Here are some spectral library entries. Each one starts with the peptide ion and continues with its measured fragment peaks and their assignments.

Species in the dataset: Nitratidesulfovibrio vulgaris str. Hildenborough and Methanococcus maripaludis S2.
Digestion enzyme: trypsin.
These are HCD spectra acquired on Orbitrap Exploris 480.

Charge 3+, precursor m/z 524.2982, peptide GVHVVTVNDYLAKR
-----
- 1079.588 (209) "y9",
- 978.540 (158) "y8",
- 921.480 (282) "b9",
- 879.473 (631) "y7",
- 862.444 (183) "y7-17",
- 820.433 (258),
- 819.436 (165),
- 765.424 (556) "y6",
- 692.415 (150) "b7",
- 674.403 (282) "b7-18",
- 650.402 (525) "y5",
- 639.367 (210) "y11^2",
- 593.341 (431) "b6",
- 589.832 (314) "y10^2",
- 575.333 (314) "b6-18",
- 540.297 (211) "y9^2",
- 515.792 (216),
- 492.295 (326) "b5",
- 489.775 (126) "y8^2",
- 487.337 (1000) "y4",
- 472.267 (390) "y12^3",
- 461.246 (117) "b9^2",
- 440.237 (184) "y7^2",
- 393.225 (391) "b4",
- 383.213 (125) "y6^2",
- 374.252 (809) "y3",
- 325.704 (293) "y5^2",
- 303.216 (121) "y2",
- 294.157 (641) "b3",
- 276.147 (221) "b3-18",
- 244.171 (111) "y4^2",
- 237.136 (205) "int VH",
- 209.140 (142) "int VH-28",
- 201.123 (112) "int VT",
- 199.181 (194),
- 175.120 (439) "y1",
- 173.129 (165) "int VT-28",
- 136.076 (780) "immonium Y",
- 129.103 (325) "a2",
- 110.072 (400) "immonium H"
-----
ID confidence: 0.99

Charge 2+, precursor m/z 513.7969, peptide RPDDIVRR
-----
- 926.471 (113),
- 870.478 (52) "y7",
- 852.475 (191) "b7",
- 834.450 (44),
- 827.417 (40),
- 825.425 (360),
- 810.449 (105),
- 768.390 (44),
- 697.366 (149),
- 658.402 (175) "y5",
- 641.376 (58) "y5-17",
- 570.298 (34),
- 569.309 (91),
- 543.374 (77) "y4",
- 504.791 (1000) "parent-18^2",
- 496.774 (71),
- 496.282 (173),
- 495.784 (149),
- 492.785 (111),
- 484.270 (195),
- 484.203 (82),
- 483.780 (316),
- 475.268 (76),
- 474.777 (54),
- 463.734 (40),
- 440.264 (320),
- 435.745 (274) "y7^2",
- 426.736 (47) "b7^2",
- 369.190 (193) "b3",
- 368.202 (43),
- 272.171 (34),
- 254.161 (58) "b2",
- 253.177 (37),
- 240.135 (55),
- 201.124 (79),
- 175.120 (418) "y1",
- 173.129 (141),
- 157.109 (76) "y1-18",
- 128.107 (50),
- 112.087 (34) "immonium R-17"
-----
ID confidence: 0.99

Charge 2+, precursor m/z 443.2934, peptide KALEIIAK
-----
- 767.468 (53),
- 757.485 (761) "y7",
- 739.499 (69),
- 715.395 (51),
- 686.447 (425) "y6",
- 668.437 (134) "b6",
- 631.334 (111),
- 621.373 (334),
- 573.362 (124) "y5",
- 555.353 (236) "b5",
- 540.341 (78),
- 538.325 (90) "b5-17",
- 522.305 (278),
- 498.293 (53),
- 457.255 (283),
- 434.780 (473) "parent-17^2",
- 427.256 (219) "int ALEI",
- 425.244 (82) "b4-17",
- 408.728 (71),
- 379.719 (62),
- 356.222 (107) "int LEI",
- 331.234 (131) "y3",
- 314.171 (135) "int ALE",
- 267.109 (146),
- 249.099 (188),
- 243.134 (89) "int LE",
- 221.104 (95),
- 218.150 (266) "y2",
- 200.140 (113) "b2",
- 185.129 (58) "int AL",
- 183.113 (88) "b2-17",
- 175.119 (122),
- 155.118 (86),
- 147.113 (360) "y1",
- 143.118 (65),
- 136.076 (260),
- 130.087 (178) "y1-17",
- 129.102 (1000) "y1-18",
- 110.071 (251),
- 101.108 (77) "a1"
-----
ID confidence: 0.99

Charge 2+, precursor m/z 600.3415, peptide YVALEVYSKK
-----
- 1070.600 (102),
- 1036.609 (81) "y9",
- 999.569 (80),
- 948.444 (125),
- 937.539 (1000) "y8",
- 920.451 (72),
- 866.503 (230) "y7",
- 819.405 (82),
- 753.417 (252) "y6",
- 643.397 (77),
- 642.396 (71),
- 624.374 (128) "y5",
- 591.337 (130) "parent-18^2",
- 588.301 (84),
- 583.316 (78),
- 582.288 (142),
- 572.396 (70),
- 543.257 (97),
- 529.261 (67),
- 525.307 (105) "y4",
- 518.808 (67) "y9^2",
- 499.301 (86),
- 487.208 (66),
- 469.277 (96) "y8^2",
- 414.239 (64),
- 413.242 (54) "int VALE",
- 362.240 (81) "y3",
- 334.177 (159) "b3",
- 263.140 (323) "b2",
- 251.151 (121),
- 235.145 (851) "a2",
- 185.130 (59) "int AL",
- 175.120 (105),
- 157.134 (73) "int AL-28",
- 147.113 (69) "y1",
- 136.076 (635) "immonium Y",
- 129.103 (319) "y1-18",
- 120.081 (78),
- 110.072 (145),
- 102.055 (55) "immonium E"
-----
ID confidence: 0.99